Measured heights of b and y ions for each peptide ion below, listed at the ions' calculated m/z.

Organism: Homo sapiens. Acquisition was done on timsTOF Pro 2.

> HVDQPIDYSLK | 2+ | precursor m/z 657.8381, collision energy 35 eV
• pico 237.135 intens. 575 "b2"
• pico 347.229 intens. 446 "y3"
• pico 352.162 intens. 624 "b3"
• pico 480.220 intens. 598 "b4"
• pico 510.292 intens. 482 "y4"
• pico 577.273 intens. 450 "b5"
• pico 625.319 intens. 272 "y5"
• pico 690.357 intens. 606 "b6"
• pico 805.384 intens. 281 "b7"
• pico 835.456 intens. 762 "y7"
• pico 963.515 intens. 250 "y8"
• pico 1055.479 intens. 549 "b9"
• pico 1078.542 intens. 999 "y9"
• pico 1177.610 intens. 508 "y10"

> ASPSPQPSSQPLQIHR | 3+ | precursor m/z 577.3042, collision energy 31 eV
• pico 312.178 intens. 275 "y2"
• pico 382.232 intens. 361 "y6²⁺"
• pico 425.262 intens. 522 "y3"
• pico 446.262 intens. 574 "y7²⁺"
• pico 489.778 intens. 313 "y8²⁺"
• pico 533.294 intens. 85 "y9²⁺"
• pico 553.320 intens. 261 "y4"
• pico 568.273 intens. 242 "b6"
• pico 581.820 intens. 555 "y10²⁺"
• pico 645.849 intens. 515 "y11²⁺"
• pico 665.325 intens. 218 "b7"
• pico 666.405 intens. 199 "y5"
• pico 694.376 intens. 408 "y12²⁺"
• pico 737.892 intens. 999 "y13²⁺"
• pico 763.457 intens. 316 "y6"
• pico 786.418 intens. 384 "y14²⁺"
• pico 891.516 intens. 228 "y7"
• pico 978.548 intens. 121 "y8"
• pico 1065.580 intens. 415 "y9"
• pico 1162.633 intens. 225 "y10"

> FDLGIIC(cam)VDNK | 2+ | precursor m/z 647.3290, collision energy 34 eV
• pico 433.208 intens. 725 "b4"
• pico 475.251 intens. 737 "y4"
• pico 635.282 intens. 999 "y5"
• pico 748.366 intens. 530 "y6"
• pico 861.450 intens. 407 "y7"
• pico 918.471 intens. 413 "y8"
• pico 918.475 intens. 580 "b8"

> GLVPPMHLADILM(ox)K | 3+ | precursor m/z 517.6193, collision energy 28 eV
• pico 407.232 intens. 737 "y3"
• pico 478.765 intens. 978 "y8²⁺"
• pico 520.316 intens. 550 "y4"
• pico 592.812 intens. 999 "y10²⁺"
• pico 635.343 intens. 299 "y5"
• pico 641.338 intens. 764 "y11²⁺"
• pico 690.873 intens. 780 "y12²⁺"
• pico 706.380 intens. 550 "y6"
• pico 1184.617 intens. 614 "y10"